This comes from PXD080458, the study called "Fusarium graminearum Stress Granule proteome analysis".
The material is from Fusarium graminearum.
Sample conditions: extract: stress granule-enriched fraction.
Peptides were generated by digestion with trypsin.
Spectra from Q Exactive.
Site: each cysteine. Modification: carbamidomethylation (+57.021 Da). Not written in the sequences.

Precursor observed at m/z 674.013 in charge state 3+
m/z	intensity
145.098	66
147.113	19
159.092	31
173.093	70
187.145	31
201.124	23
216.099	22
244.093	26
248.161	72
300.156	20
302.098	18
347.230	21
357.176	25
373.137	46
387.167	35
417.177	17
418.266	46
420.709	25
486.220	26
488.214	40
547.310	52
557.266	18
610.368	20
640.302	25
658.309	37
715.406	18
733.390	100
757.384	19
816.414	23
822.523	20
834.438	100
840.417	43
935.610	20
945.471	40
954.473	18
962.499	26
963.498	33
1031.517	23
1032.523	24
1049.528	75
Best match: TALDQEVTLSQTWEAVTK - 99%
Mods: none
Chemical formula: C88H142N22O32
Bonds covered: 11 of 17
Protein match: NADP-dependent oxidoreductase domain-containing protein (FUG_LOCUS416613, A0A4U9FBU3)
Species: Gibberella zeae
Precursor neutral mass: 2019.017 Da
Residues the ladder does not order: T1-A2, L3-E6, V7-L9
Annotated peaks:
* 145.098 = a2
* 147.113 = y1
* 159.092 = imm W
* 173.093 = b2
* 201.124 = y4-NH3^2+
* 216.099 = int SQ
* 244.093 = int DQ
* 248.161 = y2
* 300.156 = int ALD
* 347.230 = y3
* 357.176 = int LDQ
* 373.137 = int DQE
* 387.167 = int WEA
* 417.177 = int TWE
* 418.266 = y4
* 486.220 = int LDQE
* 488.214 = int TWEA
* 547.310 = y5
* 658.309 = b6
* 733.390 = y6
* 834.438 = y7
* 840.417 = b8-H2O
* 945.471 = y8-NH3
* 954.473 = b9-NH3
* 962.499 = y8
* 1031.517 = y9-H2O
* 1032.523 = y9-H2O iso1
* 1049.528 = y9